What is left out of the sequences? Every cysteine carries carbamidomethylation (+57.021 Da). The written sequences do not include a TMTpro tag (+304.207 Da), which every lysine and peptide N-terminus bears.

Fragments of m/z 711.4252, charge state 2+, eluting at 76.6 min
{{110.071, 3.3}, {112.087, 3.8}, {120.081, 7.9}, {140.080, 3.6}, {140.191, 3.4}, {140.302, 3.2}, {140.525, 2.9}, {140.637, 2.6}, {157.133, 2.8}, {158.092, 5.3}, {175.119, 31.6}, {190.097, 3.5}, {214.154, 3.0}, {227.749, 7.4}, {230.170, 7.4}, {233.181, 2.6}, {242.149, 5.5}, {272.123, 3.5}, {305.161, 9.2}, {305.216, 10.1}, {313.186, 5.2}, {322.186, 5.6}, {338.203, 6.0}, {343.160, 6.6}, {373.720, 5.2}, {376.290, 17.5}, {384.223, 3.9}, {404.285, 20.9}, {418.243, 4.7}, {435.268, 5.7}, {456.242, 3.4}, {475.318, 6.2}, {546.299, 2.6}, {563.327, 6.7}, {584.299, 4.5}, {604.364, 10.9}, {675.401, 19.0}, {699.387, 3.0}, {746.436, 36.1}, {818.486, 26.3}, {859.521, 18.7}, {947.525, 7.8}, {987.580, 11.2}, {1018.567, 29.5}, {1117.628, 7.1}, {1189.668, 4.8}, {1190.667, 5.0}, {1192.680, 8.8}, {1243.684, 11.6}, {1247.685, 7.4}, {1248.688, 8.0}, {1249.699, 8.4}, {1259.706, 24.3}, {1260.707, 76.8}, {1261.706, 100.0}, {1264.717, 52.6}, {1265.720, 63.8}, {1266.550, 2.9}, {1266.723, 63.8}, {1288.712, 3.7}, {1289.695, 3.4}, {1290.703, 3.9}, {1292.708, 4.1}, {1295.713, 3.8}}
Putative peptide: VAEAAIQIFR
Probability correct: 99%
Alternative assignments: none close
Mods: only the fixed ones
Elemental formula: C59[13C]7H109N15[15N]2O17
Calculated monoisotopic mass: 1420.8363 Da
Error: -0.3 ppm
Bonds covered: 9 of 9
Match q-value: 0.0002
Order taken from the database: none
Assigned peaks: 112.087 = imm(R-NH3) | 120.081 = imm(F) | 158.092 = y1-NH3 | 175.119 = y1 | 272.123 = AEA internal | 305.161 = y2-NH3 | 305.216 = cleaved tag | 313.186 = AIQ internal | 322.186 = y2 | 343.160 = AEAA internal | 376.290 = a1 | 384.223 = AAIQ internal | 404.285 = b1 | 418.243 = y3-NH3 | 435.268 = y3 | 475.318 = b2 | 546.299 = y4-NH3 | 563.327 = y4 | 604.364 = b3 | 675.401 = b4 | 746.436 = b5 | 818.486 = y7 | 859.521 = b6 | 947.525 = y8 | 987.580 = b7 | 1018.567 = y9

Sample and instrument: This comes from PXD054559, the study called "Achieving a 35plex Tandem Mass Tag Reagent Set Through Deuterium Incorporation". The sample analysed here came from Homo sapiens. The sample: material: cells. The protease here was trypsin. Acquired with HCD fragmentation.